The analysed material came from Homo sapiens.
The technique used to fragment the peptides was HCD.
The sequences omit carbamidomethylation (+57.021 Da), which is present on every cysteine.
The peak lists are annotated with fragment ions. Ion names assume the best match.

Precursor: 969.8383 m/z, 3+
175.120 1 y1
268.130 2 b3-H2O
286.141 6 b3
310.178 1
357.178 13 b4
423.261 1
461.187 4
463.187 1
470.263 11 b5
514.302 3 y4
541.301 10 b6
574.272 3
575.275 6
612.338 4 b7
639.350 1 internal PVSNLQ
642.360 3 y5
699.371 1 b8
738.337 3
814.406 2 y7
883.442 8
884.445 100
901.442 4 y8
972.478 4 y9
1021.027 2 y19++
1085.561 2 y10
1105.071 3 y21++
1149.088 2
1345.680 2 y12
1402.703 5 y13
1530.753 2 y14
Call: [Acetyl]-ATAALAASPAPVSNLQGPYLASGDQPLER (prob. 99%)
PTMs: acetylation on the N-terminus; Calculated monoisotopic mass: 2906.4774 Da; Explained intensity: 39%; Backbone bonds with an ion: 17 of 28; From protein: Voltage-dependent L-type calcium channel subunit beta-1 (CACNB1, Q02641); Location: 429-457; Protein's organism: Homo sapiens; Neutral mass: 2906.493 Da; Order not fixed by the main ion series: A1-A3, P9-A10, P11-L15, P18-Y19, G23-D24, P26-E28